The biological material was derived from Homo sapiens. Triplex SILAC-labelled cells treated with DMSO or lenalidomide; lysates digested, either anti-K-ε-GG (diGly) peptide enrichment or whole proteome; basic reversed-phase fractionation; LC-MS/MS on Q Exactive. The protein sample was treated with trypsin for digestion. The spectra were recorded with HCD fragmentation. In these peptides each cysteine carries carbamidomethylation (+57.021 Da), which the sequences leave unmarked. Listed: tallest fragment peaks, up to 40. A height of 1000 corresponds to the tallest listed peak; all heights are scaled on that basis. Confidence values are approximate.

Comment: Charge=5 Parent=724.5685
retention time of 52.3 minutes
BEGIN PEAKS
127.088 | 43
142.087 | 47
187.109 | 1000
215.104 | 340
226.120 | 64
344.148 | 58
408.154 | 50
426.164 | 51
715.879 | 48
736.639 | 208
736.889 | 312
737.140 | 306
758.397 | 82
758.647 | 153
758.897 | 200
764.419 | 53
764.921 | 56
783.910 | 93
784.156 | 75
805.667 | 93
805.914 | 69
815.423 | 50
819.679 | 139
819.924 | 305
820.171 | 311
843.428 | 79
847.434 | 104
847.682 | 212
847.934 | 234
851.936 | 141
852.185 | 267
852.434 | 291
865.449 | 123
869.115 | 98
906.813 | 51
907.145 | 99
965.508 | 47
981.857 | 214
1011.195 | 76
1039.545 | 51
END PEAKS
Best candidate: DVEGSTSPQIGDKVEFSISDKQRPGQQVATCVR 90%
Theoretical neutral mass: 3617.7744 Da | Precursor error: +8.8 ppm | Explained intensity: 35% | Bonds covered: 8 of 32 | Protein match: Cold shock domain-containing protein E1 (CSDE1, O75534) | Taxon: Homo sapiens | Order not shown by the fragments: D1-V2, G4-S7, P8-Q9, G11-F16, S17-I18, S19-D20, K21-R33
Peak identities:
y13^2 764.419
y15^2 865.449
y17^2 965.508
y23^3 869.115
y24^3 906.813
y26^3 981.857
b2 215.104
b3 344.148
y7-H2O 815.423
a2 187.109
y13^2 isotope 764.921
y24^3 isotope 907.145